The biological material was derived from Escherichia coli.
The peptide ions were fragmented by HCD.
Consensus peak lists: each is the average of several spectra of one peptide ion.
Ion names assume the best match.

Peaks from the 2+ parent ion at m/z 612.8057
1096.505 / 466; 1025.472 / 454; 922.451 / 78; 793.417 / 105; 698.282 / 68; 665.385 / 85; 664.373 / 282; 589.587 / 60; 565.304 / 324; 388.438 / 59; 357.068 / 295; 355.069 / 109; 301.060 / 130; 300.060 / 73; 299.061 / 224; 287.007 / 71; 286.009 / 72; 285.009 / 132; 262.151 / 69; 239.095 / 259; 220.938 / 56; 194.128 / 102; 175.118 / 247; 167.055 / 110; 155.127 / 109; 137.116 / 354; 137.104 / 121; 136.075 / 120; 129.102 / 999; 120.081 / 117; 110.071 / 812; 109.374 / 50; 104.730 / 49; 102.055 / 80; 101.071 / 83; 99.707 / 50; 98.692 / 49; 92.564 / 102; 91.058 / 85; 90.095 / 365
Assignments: 175.118 -> y1; 262.151 -> y2; 565.304 -> y5; 664.373 -> y6; 793.417 -> y7; 922.451 -> y8; 1025.472 -> y9; 1096.505 -> y10; 102.055 -> E immonium; 120.081 -> F immonium; 665.385 -> y6 isotope
Call: KACEEVGFVSR
P(correct): 0.99
Modifications: none | Formula: C52H85N15O17S | Intensity explained: 31% | From protein: Bifunctional protein FolD (folD, P24186) | Position in protein: 56-66 | Order not shown by the fragments: G7-V9